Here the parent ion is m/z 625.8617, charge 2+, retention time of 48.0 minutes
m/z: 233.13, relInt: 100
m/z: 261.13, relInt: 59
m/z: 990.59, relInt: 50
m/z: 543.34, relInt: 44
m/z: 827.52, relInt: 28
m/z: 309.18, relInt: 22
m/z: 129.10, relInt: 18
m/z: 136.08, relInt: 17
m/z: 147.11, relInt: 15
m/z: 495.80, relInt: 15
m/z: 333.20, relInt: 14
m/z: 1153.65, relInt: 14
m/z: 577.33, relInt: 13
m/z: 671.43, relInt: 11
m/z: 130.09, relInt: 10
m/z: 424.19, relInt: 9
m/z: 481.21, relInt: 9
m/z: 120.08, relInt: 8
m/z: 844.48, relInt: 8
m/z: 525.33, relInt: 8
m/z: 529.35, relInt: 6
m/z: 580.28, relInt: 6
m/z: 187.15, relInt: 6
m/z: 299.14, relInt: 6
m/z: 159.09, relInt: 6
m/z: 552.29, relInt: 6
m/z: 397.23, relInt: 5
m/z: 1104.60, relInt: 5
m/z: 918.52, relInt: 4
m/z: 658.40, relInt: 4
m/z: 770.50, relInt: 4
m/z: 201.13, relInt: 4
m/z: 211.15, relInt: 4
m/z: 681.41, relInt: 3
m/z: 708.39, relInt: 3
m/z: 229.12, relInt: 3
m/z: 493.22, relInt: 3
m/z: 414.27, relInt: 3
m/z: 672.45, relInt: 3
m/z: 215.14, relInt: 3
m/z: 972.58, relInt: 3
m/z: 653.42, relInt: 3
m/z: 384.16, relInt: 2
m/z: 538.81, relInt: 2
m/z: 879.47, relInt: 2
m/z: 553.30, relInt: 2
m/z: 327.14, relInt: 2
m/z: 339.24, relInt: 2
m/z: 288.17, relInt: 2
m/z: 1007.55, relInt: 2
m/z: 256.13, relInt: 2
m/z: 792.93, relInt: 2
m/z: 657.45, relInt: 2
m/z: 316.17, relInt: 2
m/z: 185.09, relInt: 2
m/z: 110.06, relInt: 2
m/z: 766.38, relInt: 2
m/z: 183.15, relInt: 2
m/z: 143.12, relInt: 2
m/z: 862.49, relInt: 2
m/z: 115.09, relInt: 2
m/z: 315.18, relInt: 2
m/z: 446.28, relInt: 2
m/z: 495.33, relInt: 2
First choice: PYYGVKPLWK - 0.99
Monoisotopic mass: 1249.6859 Da | Mass error: +18.3 ppm | Bonds covered: 9 of 9 | Precursor neutral mass: 1249.709 Da | Cleavage: one end was not made by the enzyme | Residues whose order the peaks leave open: none
Peak identities:
- y1-H2O, 129.10
- y1-NH3, 130.09
- imm. Y, 136.08
- y1, 147.11
- imm. W, 159.09
- internal PL-CO, 183.15
- internal PL, 211.15
- a2, 233.13
- b2, 261.13
- internal YY-CO, 299.14
- y2-H2O, 315.18
- y2-NH3, 316.17
- internal YY, 327.14
- y2, 333.20
- internal KPL, 339.24
- internal YYG, 384.16
- internal PLW, 397.23
- y7++, 414.27
- b3, 424.19
- y3, 446.28
- b4, 481.21
- y8++, 495.80
- y4-H2O, 525.33
- y4, 543.34
- a5, 552.29
- y9++, 577.33
- b5, 580.28
- y5, 671.43
- b6, 708.39
- y6, 770.50
- y7, 827.52
- b8, 918.52
- y8, 990.59
- b9, 1104.60
- y9, 1153.65

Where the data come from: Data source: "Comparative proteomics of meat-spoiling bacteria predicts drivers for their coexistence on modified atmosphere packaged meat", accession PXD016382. Enzyme used for proteolysis: trypsin. Instrument: Q Exactive HF-X (fragmentation by HCD).